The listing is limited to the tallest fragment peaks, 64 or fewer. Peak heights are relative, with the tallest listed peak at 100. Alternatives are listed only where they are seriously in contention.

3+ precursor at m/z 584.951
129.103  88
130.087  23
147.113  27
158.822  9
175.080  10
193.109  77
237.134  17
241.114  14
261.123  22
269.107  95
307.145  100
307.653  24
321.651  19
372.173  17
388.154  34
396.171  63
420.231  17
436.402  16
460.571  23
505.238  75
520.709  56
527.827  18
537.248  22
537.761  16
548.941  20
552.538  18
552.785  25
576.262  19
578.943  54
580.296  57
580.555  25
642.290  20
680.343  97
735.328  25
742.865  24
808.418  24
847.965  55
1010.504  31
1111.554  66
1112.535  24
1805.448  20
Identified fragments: y1 at 147.113, y2 at 307.145, y3 at 420.231, y5 at 680.343, y8 at 1010.504, y9 at 1111.554, y12^2 at 742.865, b2 at 269.107, b4 at 505.238, b5 at 642.290, b5^2 at 321.651, b6^2 at 372.173, b9^2 at 537.248, y1-18 at 129.103, y1-17 at 130.087, b3-18 at 388.154, a2 at 241.114, precursor-18^3 at 578.943, internal HV at 237.134, internal PY at 261.123
Proposed peptide: HMHVHTSDKPYLC[+57.0215]K
Conf.: tentative
Alternative assignments: HMHVHTSDKPYIC[+57.0215]K [tentative]
The I/L forms fit the peaks equally well.

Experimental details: The sample under study is from Homo sapiens. Conditions of this sample: strain: U2OS; treatment: hydroxyurea; time: 2 h; extract: His10-SUMO-2 conjugate purification (denaturing). Cleavage enzyme: trypsin. Spectra were acquired by HCD fragmentation.